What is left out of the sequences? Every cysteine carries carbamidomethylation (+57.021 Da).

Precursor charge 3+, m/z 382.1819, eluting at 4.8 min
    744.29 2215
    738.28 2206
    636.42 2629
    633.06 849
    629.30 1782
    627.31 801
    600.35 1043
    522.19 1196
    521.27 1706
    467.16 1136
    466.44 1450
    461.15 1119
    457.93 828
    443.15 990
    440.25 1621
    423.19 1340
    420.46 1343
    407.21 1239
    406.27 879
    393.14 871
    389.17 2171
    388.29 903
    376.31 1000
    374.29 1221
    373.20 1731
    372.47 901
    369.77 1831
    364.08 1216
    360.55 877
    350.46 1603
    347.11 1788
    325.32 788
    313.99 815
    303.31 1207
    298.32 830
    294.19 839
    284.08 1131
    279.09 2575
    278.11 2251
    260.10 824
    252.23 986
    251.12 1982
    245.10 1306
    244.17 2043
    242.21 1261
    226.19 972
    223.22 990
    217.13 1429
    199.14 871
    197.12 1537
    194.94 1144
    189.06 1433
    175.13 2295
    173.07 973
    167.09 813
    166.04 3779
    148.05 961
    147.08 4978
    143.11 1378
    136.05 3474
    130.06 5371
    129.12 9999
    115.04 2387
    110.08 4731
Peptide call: (+27.99)-HLKSEDEMK (0.80)
Annotation:
- y1, 147.08
- y2, 278.11
- b1, 166.04
- b2, 279.09
- y1-H2O, 129.12
- y2-H2O, 260.10
- a2, 251.12
- y6^2 or b6^2, 369.77
- b3-H2O or y3-H2O, 389.17
- y3 or b3, 407.21
- y6 or b6, 738.28
- imm. H, 110.08

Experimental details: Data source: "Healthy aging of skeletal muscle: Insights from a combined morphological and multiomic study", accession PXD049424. Sample origin: Homo sapiens. Sample conditions: material: skeletal muscle biopsy; clinical group: healthy (no neuromuscular disorder); extract: whole tissue protein lysate, tryptic digest. Enzyme: trypsin. Instrument = Orbitrap Fusion Lumos; fragmentation = HCD. Fragment tolerance: 0.5 m/z.